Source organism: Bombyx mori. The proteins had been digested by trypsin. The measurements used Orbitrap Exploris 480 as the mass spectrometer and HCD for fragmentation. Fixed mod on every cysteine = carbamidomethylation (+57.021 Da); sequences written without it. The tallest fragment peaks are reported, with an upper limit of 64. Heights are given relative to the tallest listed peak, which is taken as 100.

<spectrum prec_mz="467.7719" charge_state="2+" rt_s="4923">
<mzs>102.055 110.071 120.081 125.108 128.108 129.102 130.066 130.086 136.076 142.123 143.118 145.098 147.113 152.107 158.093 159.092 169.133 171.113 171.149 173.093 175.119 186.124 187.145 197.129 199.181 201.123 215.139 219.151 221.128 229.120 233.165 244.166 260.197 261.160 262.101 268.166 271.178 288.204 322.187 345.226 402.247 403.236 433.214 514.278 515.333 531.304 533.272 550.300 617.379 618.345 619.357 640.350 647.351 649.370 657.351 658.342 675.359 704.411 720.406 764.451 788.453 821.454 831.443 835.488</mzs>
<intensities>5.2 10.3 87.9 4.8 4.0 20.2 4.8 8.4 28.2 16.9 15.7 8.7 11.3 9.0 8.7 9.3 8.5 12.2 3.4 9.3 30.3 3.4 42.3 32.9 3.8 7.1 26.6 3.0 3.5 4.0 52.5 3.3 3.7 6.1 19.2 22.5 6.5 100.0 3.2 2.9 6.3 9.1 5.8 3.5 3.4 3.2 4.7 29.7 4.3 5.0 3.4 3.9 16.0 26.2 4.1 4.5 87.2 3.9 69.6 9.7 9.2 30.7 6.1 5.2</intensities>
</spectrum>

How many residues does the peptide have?
Its length is 8 residues.

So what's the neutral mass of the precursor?
It is 933.529 Da, since (m/z − 1.00728) × 2 gives that value.

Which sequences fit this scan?
1. LTAVFDIR (almost certain)

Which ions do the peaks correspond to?
175.119 [y1], 288.204 [y2], 403.236 [y3], 550.300 [y4], 649.370 [y5], 720.406 [y6], 821.454 [y7], 215.139 [b2], 158.093 [y1-NH3], 271.178 [y2-NH3], 533.272 [y4-NH3], 197.129 [b2-H2O], 268.166 [b3-H2O], 187.145 [a2], 143.118 [internal AV-CO], 145.098 [internal TA-CO], 171.113 [internal AV], 173.093 [internal TA], 201.123 [internal DI-CO], 229.120 [internal DI], 120.081 [F immonium]

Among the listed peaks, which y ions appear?
y1, y2, y3, y4, y5, y6 and y7.

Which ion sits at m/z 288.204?
m/z 288.204 is assigned as y2, that is, the last 2 residues (IR), charge 1+.